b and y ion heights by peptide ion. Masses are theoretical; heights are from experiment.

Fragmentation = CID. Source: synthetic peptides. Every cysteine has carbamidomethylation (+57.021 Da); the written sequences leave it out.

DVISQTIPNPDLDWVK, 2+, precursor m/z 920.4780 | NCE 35
328.1867: 1 "b3"
542.2771: 1 "y9(2+)"
543.2773: 2 "b5"
547.2875: 3 "y4"
644.3250: 6 "b6"
757.4091: 21 "b7"
813.4303: 2 "y14(2+)"
872.4512: 7 "y7"
968.5048: 2 "b9"
986.4942: 2 "y8"
1083.5470: 100 "y9"
1196.6310: 8 "y10"
1293.6685: 1 "b12"
1297.6787: 6 "y11"
1425.7373: 1 "y12"
1512.7693: 1 "y13"
1693.8431: 2 "b15"

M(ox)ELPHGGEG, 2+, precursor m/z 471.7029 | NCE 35
205.0819: 3 "y2"
277.0853: 31 "b2"
319.1248: 7 "y4"
333.6639: 4 "y7(2+)"
369.6656: 4 "b7(2+)"
390.1693: 64 "b3"
434.1869: 65 "b8(2+)"
456.1837: 10 "y5"
553.2365: 100 "y6"
624.2810: 13 "b5"
666.3206: 57 "y7"
681.3025: 3 "b6"
738.3239: 5 "b7"
795.3632: 7 "y8"
867.3665: 1 "b8"

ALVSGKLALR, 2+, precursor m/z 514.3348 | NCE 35
175.1190: 4 "y1"
185.1284: 18 "b2"
284.1969: 7 "b3"
288.2030: 4 "y2"
300.7132: 3 "y5(2+)"
329.2239: 8 "y6(2+)"
359.2401: 12 "y3"
371.2289: 5 "b4"
372.7400: 33 "y7(2+)"
422.2742: 100 "y8(2+)"
427.2789: 3 "b9(2+)"
428.2504: 4 "b5"
472.3242: 24 "y4"
478.8162: 23 "y9(2+)"
556.3453: 4 "b6"
600.4191: 10 "y5"
657.4406: 33 "y6"
669.4294: 6 "b7"
740.4665: 3 "b8"
744.4727: 66 "y7"
843.5411: 24 "y8"
853.5505: 3 "b9"

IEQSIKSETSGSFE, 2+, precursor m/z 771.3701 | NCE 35
243.1339: 5 "b2"
295.1288: 30 "y2"
371.1925: 10 "b3"
382.1609: 5 "y3"
393.7214: 2 "b7(2+)"
439.1823: 11 "y4"
458.2245: 9 "b4"
508.7666: 3 "b9(2+)"
526.2144: 26 "y5"
552.2826: 2 "b10(2+)"
571.3086: 43 "b5"
580.7933: 3 "b11(2+)"
586.2775: 4 "y11(2+)"
624.3093: 23 "b12(2+)"
627.2620: 34 "y6"
650.3068: 47 "y12(2+)"
697.8436: 43 "b13(2+)"
699.4036: 10 "b6"
714.8281: 12 "y13(2+)"
756.3046: 6 "y7"
786.4356: 7 "b7"
843.3367: 37 "y8"
915.4782: 42 "b8"
971.4316: 100 "y9"
1016.5259: 44 "b9"
1084.5157: 17 "y10"
1103.5579: 32 "b10"
1160.5793: 17 "b11"
1171.5477: 28 "y11"
1247.6113: 59 "b12"
1299.6063: 14 "y12"
1394.6798: 3 "b13"